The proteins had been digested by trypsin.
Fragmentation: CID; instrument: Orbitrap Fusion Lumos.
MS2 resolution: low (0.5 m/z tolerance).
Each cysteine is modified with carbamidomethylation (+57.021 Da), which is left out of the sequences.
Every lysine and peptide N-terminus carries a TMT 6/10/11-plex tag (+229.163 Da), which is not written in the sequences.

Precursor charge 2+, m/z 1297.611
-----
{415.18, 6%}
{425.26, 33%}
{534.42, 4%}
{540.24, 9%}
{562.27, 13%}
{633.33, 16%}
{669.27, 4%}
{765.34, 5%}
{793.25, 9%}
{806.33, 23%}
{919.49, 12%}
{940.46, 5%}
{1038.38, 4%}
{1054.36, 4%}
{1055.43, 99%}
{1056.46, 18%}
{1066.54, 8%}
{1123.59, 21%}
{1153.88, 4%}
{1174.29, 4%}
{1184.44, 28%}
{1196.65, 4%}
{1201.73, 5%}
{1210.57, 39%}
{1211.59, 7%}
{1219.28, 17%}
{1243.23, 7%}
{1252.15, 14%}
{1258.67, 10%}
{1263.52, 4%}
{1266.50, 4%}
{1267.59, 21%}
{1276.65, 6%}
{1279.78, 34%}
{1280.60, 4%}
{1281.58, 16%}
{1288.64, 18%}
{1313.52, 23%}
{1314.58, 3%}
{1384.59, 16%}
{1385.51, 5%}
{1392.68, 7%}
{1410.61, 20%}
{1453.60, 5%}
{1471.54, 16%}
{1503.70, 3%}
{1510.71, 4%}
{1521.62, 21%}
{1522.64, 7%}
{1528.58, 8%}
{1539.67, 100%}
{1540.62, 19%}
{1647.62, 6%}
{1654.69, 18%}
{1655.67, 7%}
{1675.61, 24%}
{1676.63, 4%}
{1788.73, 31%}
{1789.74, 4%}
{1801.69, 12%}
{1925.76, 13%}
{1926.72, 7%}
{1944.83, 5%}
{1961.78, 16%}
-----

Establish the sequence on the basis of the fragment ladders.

A neutral mass of 2593.207 Da follows from the precursor at m/z 1297.611 with charge 2+.

y-ion ladder, read starting at the C-terminus, from H2O plus a proton (19.018):
y ion 425.26: +406.24 = a gap, not read here
y ion 540.24: +114.98 = D
y ion 669.27: +129.03 = E
y ion 806.33: +137.06 = H
y ion 919.49: +113.16 = L/I
y ion 1066.54: +147.05 = F
y ion 1123.59: +57.05 = G
y ion 1210.57: +86.98 = S
y ion 1281.58: +71.01 = A
y ion 1410.61: +129.03 = E
y ion 1539.67: +129.06 = E
y ion 1654.69: +115.02 = D
y ion 1801.69: +147.00 = F
y ion 1961.78: +160.09 = C(+57.02)
Remaining mass between the last y ion and MH+: 632.43 = a gap, not read here

The b ladder begins at 1.007 (a proton) and is read from the N-terminus:
b2 415.18: +414.17 = possibly A + N, or G + Q, after taking off the terminal +229.16
b3 562.27: +147.09 = F
b4 633.33: +71.06 = A
b5 793.25: +159.92 = C(+57.02)
b6 940.46: +147.21 = F
b7 1055.43: +114.97 = D
b8 1184.44: +129.01 = E
b9 1313.52: +129.08 = E
b10 1384.59: +71.07 = A
b11 1471.54: +86.95 = S
b12 1528.58: +57.04 = G
b13 1675.61: +147.03 = F
b14 1788.73: +113.12 = L/I
b15 1925.76: +137.03 = H

So far the sequence reads (414.17 Da)FACFDEEASGFLHED(406.24 Da), with masses in place of the unread parts. Each L may be isoleucine.

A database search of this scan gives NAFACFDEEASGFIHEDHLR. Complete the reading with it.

(tmt)-NA accounts for the 414.17 gap (calc. 414.243).
HLR accounts for the 406.24 gap (calc. 406.244).
Whole peptide: calculated 2593.186 Da, measured 2593.207.

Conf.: 99%
Labelled peaks:
mz,ion
1539.67,y13
1055.43,b7
1210.57,y10
425.26,y3
1788.73,b14
1184.44,b8
1675.61,b13
806.33,y6
1313.52,b9
1123.59,y9
1521.62,y13-H2O
1410.61,y12
1540.62,y13 M+1
1654.69,y14
1288.64,precursor-H2O^2+
1056.46,b7 M+1
633.33,b4
1471.54,b11
1281.58,y11
1384.59,b10
1961.78,y16
562.27,b3
1925.76,b15
919.49,y7
1801.69,y15
793.25,b5
540.24,y4
1528.58,b12
1066.54,y8
1211.59,y10 M+1
1655.67,y14 M+1
1926.72,b15 M+1
1392.68,y12-H2O
415.18,b2
1647.62,a13
940.46,b6
1944.83,y16-NH3
765.34,a5
1453.60,b11-H2O
1385.51,b10 M+1
1038.38,b7-NH3
669.27,y5
1789.74,b14 M+1
1263.52,y11-H2O
1676.63,b13 M+1
1510.71,b12-H2O
1314.58,b9 M+1